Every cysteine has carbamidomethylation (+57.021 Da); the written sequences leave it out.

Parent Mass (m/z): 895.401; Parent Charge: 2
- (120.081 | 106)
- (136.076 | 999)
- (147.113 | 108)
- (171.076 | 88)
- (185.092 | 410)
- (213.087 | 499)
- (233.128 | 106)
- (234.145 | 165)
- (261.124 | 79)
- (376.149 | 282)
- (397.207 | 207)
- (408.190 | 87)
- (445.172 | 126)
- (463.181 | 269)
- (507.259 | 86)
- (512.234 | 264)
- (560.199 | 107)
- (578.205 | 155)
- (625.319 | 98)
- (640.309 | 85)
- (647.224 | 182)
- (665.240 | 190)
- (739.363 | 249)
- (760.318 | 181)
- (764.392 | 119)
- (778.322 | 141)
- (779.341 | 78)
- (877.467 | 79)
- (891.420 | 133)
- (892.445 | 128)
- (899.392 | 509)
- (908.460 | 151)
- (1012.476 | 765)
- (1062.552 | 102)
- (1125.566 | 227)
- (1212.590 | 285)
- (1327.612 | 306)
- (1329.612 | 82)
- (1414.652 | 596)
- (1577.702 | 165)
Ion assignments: 147.113 -> y1 | 234.145 -> y2 | 397.207 -> y3 | 512.234 -> y4 | 625.319 -> y5 | 739.363 -> y6 | 899.392 -> y7 | 1012.476 -> y8 | 1125.566 -> y9 | 1212.590 -> y10 | 1327.612 -> y11 | 1414.652 -> y12 | 1577.702 -> y13 | 213.087 -> b2 | 376.149 -> b3 | 463.181 -> b4 | 578.205 -> b5 | 665.240 -> b6 | 778.322 -> b7 | 445.172 -> b4-18 | 560.199 -> b5-18 | 647.224 -> b6-18 | 760.318 -> b7-18 | 185.092 -> a2 | 233.128 -> internal PY-28 | 261.124 -> internal PY | 136.076 -> imm. Y
ID: DPYSDSILCNIDYSK
Est. probability: 0.99
Modified residues: only the fixed ones; Formula: C77H116N18O29S; Monoisotopic mass: 1788.7876 Da; Backbone bonds with an ion: 13 of 14; Observed mass: 1788.787 Da; Residues whose order the peaks leave open: D1-P2

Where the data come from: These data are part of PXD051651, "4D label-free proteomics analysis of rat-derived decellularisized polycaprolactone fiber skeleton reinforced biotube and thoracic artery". The specimen is from Rattus norvegicus. Sample details: material: decellularized polycaprolactone fiber reinforced biotube. The proteins had been digested by trypsin. The fragmentation method was HCD, and the measurements were made on Orbitrap Fusion.